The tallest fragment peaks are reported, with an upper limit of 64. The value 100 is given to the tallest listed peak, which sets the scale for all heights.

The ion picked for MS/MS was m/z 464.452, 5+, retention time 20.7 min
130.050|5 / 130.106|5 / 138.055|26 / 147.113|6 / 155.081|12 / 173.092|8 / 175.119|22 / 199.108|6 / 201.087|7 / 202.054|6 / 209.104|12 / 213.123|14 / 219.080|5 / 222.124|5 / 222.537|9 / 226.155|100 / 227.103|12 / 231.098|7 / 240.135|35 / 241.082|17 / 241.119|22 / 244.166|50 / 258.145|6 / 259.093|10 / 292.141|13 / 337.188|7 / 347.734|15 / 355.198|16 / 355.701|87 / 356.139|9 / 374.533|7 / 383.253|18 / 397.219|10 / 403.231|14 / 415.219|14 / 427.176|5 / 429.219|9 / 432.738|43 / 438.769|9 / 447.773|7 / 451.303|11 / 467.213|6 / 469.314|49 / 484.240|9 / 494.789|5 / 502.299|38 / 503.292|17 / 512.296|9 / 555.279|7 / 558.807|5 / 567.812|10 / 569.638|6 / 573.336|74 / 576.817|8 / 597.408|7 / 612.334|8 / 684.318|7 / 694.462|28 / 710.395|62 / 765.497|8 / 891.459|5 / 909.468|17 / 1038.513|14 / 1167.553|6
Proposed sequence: KEPEKPKEEAEEEAPKPKPK (99%)
Elemental formula: C102H168N26O35
Calculated mass: 2317.2165 Da
Share of listed intensity explained: 43%
Bonds covered: 13 of 19
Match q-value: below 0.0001
From protein: Elongation factor 1-gamma (KK1_025995, A0A151SB75)
Position in protein: 206-225
Organism: Cajanus cajan
Observed mass: 2317.224 Da
Ion assignments:
147.113 y1
226.155 y2-H2O
240.135 b2-H2O
241.119 b2-NH3
244.166 y2
258.145 b2
337.188 b3-H2O
347.734 y6 2+
355.198 b3
383.253 y7 2+
438.769 y8-H2O 2+
447.773 y8 2+
451.303 y4-H2O
467.213 b4-NH3
469.314 y4
484.240 b4
503.292 y9-H2O 2+
512.296 y9 2+
555.279 int(PKEEA)
567.812 y10-H2O 2+
569.638 y15 3+
576.817 y10 2+
597.408 y5
612.334 b5
684.318 int(PKEEAE)
694.462 y6
765.497 y7
Likely also present: AM[Oxidation]HAVIDR, 2+, precursor 464.74. Ions: y1 175.119, b2 219.080, b3 356.139, y3 403.231, b4 427.176, y4 502.299, y5 573.336, y6 710.395

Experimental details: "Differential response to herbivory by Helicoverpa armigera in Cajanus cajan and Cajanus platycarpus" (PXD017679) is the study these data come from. This one is from Cajanus cajan. Conditions of this sample: material: leaf. Protease for the digest: trypsin. Source instrument: Q Exactive HF.